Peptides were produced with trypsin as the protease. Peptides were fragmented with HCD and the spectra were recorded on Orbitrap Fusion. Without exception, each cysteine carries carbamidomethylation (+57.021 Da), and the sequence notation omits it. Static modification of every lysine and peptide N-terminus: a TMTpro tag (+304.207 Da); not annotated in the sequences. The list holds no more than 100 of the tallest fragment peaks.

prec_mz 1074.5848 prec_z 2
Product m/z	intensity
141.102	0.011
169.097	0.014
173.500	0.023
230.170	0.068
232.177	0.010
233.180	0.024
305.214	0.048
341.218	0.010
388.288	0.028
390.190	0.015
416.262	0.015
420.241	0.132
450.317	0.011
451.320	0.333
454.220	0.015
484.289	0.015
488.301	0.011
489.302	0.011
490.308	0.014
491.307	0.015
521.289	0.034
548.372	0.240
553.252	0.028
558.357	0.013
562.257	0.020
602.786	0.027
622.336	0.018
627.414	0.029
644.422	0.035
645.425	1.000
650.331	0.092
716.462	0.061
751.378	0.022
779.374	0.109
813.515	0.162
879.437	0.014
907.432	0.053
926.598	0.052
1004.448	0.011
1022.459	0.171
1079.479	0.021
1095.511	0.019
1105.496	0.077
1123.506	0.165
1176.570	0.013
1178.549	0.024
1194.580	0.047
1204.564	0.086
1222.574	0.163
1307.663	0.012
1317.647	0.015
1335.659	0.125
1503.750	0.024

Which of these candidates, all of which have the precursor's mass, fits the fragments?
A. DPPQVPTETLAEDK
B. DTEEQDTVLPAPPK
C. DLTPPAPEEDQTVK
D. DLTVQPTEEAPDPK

Final answer: B, DTEEQDTVLPAPPK. The b and y ion matches total 2 for A, 16 for B, 2 for C and 3 for D.

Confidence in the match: 99%
Fragment matches:
645.425	y3
451.320	y1
548.372	y2
1022.459	b6
1123.506	b7
1222.574	b8
813.515	y5
420.241	b1
1335.659	b9
779.374	b4
650.331	b3
1204.564	b8-H2O
1105.496	b7-H2O
716.462	y4
907.432	b5
926.598	y6
305.214	whole tag
1194.580	a8
521.289	b2
627.414	y3-H2O
1503.750	b11
751.378	a4
1095.511	a7
622.336	a3
1317.647	b9-H2O
169.097	internal-PA
879.437	a5
1307.663	a9
141.102	internal-PA-CO
1004.448	b6-H2O